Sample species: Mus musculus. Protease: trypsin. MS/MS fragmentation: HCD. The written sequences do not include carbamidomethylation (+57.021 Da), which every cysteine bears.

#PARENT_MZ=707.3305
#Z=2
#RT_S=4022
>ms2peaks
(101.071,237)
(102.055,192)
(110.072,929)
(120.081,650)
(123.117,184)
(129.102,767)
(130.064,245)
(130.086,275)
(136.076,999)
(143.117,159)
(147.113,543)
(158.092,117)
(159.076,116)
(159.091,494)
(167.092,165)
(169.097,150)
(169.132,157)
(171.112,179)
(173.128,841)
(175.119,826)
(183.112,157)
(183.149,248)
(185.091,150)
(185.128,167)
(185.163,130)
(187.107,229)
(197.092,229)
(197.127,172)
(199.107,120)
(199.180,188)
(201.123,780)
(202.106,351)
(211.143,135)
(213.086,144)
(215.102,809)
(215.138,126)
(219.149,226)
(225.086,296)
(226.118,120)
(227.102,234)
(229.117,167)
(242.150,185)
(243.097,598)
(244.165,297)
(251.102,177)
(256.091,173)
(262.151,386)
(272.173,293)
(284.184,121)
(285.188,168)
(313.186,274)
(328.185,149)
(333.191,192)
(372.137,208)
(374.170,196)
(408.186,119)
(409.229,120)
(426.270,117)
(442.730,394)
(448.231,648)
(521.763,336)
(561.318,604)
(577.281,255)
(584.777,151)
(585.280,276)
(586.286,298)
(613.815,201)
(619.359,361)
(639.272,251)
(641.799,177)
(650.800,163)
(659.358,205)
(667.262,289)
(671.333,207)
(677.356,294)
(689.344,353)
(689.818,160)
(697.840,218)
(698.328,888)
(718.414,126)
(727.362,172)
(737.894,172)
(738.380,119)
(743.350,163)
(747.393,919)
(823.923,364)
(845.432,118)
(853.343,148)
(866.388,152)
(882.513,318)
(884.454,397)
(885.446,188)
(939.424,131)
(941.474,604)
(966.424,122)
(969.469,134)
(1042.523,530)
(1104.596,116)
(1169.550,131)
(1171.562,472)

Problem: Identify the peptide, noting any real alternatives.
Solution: [Acetyl]-AEETGHWLWSR - 85%

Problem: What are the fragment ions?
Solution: immonium E = 102.055, immonium H = 110.072, y(1)-NH3 = 158.092, int(TG) = 159.076, immonium W = 159.091, y(1) = 175.119, a(2) = 215.102, b(2)-H2O = 225.086, b(2) = 243.097, y(2) = 262.151, b(3) = 372.137, y(6)++ = 442.730, y(3) = 448.231, y(8)++ = 521.763, y(4) = 561.318, y(9)-H2O++ = 577.281, y(9)++ = 586.286, a(6) = 639.272, y(10)-H2O++ = 641.799, y(10)++ = 650.800, b(6) = 667.262, parent-H2O++ = 698.328, y(5) = 747.393, b(7) = 853.343, y(6) = 884.454, y(7) = 941.474, b(8) = 966.424, y(8) = 1042.523, y(9) = 1171.562

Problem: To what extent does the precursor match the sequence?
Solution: Error -0.6 ppm vs. calculated m/z 707.3309.

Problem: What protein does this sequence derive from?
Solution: Plexin-B2 (Plxnb2, B2RXS4), residues 506 to 516; number of other genes with the same peptide: 1.

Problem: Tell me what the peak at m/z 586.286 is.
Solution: The peak at m/z 586.286 is y(9)++: the last 9 residues (ETGHWLWSR), charge 2+.

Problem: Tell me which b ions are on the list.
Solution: b2, b3, b6, b7 and b8.